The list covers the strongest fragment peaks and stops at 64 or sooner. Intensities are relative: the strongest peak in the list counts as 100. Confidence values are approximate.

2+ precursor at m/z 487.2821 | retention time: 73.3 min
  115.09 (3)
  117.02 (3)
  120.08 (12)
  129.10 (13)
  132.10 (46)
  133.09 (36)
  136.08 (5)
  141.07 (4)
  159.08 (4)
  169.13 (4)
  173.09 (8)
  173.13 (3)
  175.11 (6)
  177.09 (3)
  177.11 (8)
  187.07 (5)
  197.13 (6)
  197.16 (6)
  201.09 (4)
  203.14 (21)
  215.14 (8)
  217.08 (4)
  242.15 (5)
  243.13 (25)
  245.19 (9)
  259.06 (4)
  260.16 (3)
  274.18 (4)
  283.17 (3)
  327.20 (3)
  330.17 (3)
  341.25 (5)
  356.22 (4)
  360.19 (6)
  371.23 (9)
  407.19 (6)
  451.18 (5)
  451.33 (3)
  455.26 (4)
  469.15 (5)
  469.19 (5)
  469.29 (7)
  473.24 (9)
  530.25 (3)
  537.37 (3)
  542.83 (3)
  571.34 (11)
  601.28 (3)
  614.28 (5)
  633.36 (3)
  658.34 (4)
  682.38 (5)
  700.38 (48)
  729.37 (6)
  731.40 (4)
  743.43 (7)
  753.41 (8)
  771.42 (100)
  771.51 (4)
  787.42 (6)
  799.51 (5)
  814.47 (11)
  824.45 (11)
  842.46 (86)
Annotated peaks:
y1	132.10
a2	215.14
b2	243.13
y2	245.19
b3	330.17
b5	530.25
b6	658.34
b7	729.37
a8	814.47
b8-H2O	824.45
b8	842.46
Candidate peptides:
* ELSEAKAIL (90%)
* KLSELEAAL (5%)
More than one sequence is compatible with the scan.
Monoisotopic mass: 972.5492 Da
Share of listed intensity explained: 31%
Backbone bonds with an ion: 6 of 8
Protein: Protein WWC2 (WWC2, Q6AWC2)
Protein's organism: Homo sapiens
Residues the ladder does not order: E1-L2, E4-A5

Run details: The analysed material came from Homo sapiens. Data were acquired on peptides that had not been treated with a protease. The instrument in this experiment was LTQ FT.